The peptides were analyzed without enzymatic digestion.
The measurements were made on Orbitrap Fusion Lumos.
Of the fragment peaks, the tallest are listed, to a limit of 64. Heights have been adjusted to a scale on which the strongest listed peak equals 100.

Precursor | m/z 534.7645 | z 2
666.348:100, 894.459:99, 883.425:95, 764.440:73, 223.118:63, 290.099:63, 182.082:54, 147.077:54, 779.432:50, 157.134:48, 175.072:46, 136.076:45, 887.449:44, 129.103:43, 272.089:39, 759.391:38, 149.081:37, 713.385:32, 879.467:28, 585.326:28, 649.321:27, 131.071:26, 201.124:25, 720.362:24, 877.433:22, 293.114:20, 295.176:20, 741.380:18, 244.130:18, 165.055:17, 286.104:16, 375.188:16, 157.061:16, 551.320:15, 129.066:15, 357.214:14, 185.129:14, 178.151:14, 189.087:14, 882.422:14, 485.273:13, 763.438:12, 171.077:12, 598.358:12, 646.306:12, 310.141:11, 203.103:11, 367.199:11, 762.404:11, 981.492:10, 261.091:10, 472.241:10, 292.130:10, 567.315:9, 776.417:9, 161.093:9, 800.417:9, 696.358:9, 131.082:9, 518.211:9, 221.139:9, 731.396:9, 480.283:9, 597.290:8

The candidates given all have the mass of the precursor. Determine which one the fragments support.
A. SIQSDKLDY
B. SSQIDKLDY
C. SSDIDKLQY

Chosen: C (SSDIDKLQY).

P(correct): 99%
Ions assigned: y1 +Y 182.08, y2 +Q 310.14, y4 +KL 551.32, y5 +D 666.35, y6 +I 779.43, y7 +D 894.46, y8 +S 981.49, b2 +SS 175.07, b3 +D 290.10, b5 +ID 518.21, b6 +K 646.31, b7 +L 759.39, b8 +Q 887.45, y2-H2O 292.13, y2-NH3 293.11, y5-NH3 649.32, y6-NH3 762.40, y7-NH3 877.43, b2-H2O 157.06, b3-H2O 272.09, b7-H2O 741.38, a2 147.08, a7 731.40, internal DK 244.13, internal IDK 357.21, internal DIDK 472.24, internal DKLQ 485.27, Y immonium 136.08